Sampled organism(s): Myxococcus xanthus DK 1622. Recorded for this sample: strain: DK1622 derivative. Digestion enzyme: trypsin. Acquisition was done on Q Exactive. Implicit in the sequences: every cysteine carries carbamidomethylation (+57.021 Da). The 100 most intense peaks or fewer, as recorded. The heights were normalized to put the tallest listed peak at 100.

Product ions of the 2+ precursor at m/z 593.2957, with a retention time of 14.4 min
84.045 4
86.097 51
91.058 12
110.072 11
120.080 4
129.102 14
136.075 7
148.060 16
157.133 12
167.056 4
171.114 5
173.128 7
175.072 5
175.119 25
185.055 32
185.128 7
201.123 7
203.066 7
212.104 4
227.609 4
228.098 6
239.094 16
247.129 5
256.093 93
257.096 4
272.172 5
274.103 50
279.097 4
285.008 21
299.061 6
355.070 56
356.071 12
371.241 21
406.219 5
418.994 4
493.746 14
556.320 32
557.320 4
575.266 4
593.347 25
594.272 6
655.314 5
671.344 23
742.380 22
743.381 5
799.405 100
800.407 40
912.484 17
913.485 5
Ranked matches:
  DSALGADGQPVR: 0.99
PTMs: none; Monoisotopic mass: 1184.5786 Da; Backbone bonds with an ion: 8 of 11; Protein: Oxidoreductase, short chain dehydrogenase/reductase family (MXAN_0817, Q1DE43); Species: Myxococcus xanthus; Neutral mass: 1184.577 Da
Fragment annotation: 84.045 [immonium Q-NH3] | 86.097 [immonium L/I] | 157.133 [int(AL-CO)] | 171.114 [int(LG)] | 175.072 [a2] | 175.119 [y1] | 185.055 [b2-H2O] | 185.128 [int(AL)] | 203.066 [b2] | 256.093 [b3-H2O] | 257.096 [b3-H2O 13C] | 274.103 [b3] | 371.241 [y3] | 556.320 [y5] | 557.320 [y5 13C] | 671.344 [y6] | 742.380 [y7] | 743.381 [y7 13C] | 799.405 [y8] | 800.407 [y8 13C] | 912.484 [y9] | 913.485 [y9 13C]